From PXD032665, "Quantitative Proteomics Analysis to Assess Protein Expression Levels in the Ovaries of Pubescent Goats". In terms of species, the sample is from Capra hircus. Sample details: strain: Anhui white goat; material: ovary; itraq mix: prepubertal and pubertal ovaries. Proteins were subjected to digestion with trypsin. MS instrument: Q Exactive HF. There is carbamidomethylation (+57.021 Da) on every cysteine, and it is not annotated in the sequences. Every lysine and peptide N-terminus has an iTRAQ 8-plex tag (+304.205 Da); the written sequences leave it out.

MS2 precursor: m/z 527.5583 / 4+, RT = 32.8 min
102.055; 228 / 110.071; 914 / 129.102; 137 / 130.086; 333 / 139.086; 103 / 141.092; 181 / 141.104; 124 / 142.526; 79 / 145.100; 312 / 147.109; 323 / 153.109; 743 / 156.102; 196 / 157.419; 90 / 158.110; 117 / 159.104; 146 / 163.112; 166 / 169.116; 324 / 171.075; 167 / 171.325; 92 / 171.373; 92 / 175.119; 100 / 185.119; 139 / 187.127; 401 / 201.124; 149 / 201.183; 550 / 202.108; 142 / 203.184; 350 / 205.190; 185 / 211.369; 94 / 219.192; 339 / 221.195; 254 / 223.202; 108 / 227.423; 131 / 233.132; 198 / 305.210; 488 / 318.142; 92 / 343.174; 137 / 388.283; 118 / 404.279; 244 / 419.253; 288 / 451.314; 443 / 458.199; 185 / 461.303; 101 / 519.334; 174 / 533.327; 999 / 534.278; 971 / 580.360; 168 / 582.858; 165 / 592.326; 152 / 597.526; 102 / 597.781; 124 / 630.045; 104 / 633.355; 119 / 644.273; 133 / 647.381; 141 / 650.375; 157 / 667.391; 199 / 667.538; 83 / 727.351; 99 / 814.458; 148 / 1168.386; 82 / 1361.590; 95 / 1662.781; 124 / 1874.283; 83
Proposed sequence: NDVKVEFSEK
How sure: 99%
Alternatives: n/a
Mods: only the fixed ones
Molecular formula: C73[13C]21H155N22[15N]3O28
Precursor error: -2.3 ppm
Intensity explained: 30%
Cleavages seen: 9 of 9
Order not shown by the fragments: none
Annotated peaks:
immonium E	102.06
intact tag	305.21
b_1	419.25
y_1	451.31
b_4++	533.33
b_2	534.28
y_2	580.36
b_5++	582.86
b_3	633.36
b_6++	647.38
y_3	667.39
y_4	814.46